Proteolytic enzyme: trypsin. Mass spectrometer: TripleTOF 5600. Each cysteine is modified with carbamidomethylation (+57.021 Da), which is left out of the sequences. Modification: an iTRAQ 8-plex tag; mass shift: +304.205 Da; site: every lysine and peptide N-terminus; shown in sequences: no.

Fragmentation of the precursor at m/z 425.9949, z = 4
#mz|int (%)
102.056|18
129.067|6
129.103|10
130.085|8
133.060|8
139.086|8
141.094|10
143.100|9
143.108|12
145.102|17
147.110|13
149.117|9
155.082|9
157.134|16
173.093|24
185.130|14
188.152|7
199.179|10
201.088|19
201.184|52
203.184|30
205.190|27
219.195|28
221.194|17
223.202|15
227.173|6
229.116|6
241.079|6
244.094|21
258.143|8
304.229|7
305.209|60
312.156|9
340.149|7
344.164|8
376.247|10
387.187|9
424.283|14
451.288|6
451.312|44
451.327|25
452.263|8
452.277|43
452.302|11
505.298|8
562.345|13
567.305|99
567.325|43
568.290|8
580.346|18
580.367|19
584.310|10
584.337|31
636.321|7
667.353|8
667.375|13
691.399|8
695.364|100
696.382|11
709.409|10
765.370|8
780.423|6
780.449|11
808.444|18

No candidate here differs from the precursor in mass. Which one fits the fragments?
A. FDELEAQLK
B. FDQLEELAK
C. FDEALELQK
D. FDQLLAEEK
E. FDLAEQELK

D - FDQLLAEEK. Matched b and y ions by option: 3 for A, 5 for B, 3 for C, 8 for D and 3 for E.

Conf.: 99%
Peak identities:
b3	695.364
b2	567.305
cleaved tag	305.209
y1	451.312
b1	452.277
y2	580.367
immonium E	102.056
b4	808.444
a1	424.283
a3	667.375
y2-H2O	562.345
y4	780.449
y3	709.409
y3-H2O	691.399